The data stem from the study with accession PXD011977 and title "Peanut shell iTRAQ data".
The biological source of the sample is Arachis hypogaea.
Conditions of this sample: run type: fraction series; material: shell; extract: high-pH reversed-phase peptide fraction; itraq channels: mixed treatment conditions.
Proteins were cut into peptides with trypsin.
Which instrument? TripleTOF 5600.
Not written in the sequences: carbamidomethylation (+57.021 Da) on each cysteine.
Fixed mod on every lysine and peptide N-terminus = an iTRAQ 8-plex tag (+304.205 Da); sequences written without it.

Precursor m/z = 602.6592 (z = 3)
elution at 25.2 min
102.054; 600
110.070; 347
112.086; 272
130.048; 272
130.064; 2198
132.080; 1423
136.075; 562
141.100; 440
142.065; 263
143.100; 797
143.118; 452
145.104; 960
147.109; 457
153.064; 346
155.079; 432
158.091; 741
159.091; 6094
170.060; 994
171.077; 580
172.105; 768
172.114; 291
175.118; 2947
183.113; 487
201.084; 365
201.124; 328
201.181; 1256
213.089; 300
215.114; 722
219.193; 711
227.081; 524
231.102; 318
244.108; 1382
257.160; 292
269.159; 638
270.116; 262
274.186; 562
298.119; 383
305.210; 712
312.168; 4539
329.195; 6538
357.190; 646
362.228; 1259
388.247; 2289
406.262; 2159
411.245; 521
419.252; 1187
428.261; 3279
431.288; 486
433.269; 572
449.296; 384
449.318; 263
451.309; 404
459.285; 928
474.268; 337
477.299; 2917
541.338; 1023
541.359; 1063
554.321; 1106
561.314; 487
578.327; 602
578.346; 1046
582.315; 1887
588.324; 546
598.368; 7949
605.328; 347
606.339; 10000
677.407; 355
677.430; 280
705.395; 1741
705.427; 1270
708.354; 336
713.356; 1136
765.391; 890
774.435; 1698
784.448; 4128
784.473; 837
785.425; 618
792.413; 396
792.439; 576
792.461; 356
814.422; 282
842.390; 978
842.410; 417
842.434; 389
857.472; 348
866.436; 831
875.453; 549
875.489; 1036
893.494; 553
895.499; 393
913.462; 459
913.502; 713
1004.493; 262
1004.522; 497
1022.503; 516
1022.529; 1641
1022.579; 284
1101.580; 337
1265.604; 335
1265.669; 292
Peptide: TAEVSTEWGIVPGR, probability 99%
Monoisotopic mass: 1804.9626 Da | Error: -3.8 ppm | Intensity explained: 60% | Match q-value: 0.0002 | Order not shown by the fragments: P12-G13
Peak labels: 102.054 [immonium E], 112.086 [immonium R-NH3], 158.091 [y1-NH3], 159.091 [immonium W], 175.118 [y1], 215.114 [y2-NH3], 244.108 [internal WG], 312.168 [y3-NH3], 329.195 [y3], 357.190 [internal WGI], 406.262 [b1], 428.261 [y4], 449.296 [a2], 459.285 [b2-H2O], 477.299 [b2], 541.338 [y5], 578.346 [a3], 588.324 [b3-H2O], 598.368 [y6], 606.339 [b3], 705.395 [b4], 774.435 [b5-H2O], 784.448 [y7], 792.439 [b5], 875.489 [b6-H2O], 893.494 [b6], 913.502 [y8], 1004.522 [b7-H2O], 1022.529 [b7], 1101.580 [y10]
Probably co-isolated: GGYMEVTGFSAEVR (3+), giving 274.186 [y2], 474.268 [y4], 582.315 [b3], 713.356 [b4], 765.391 [y7], 866.436 [y8]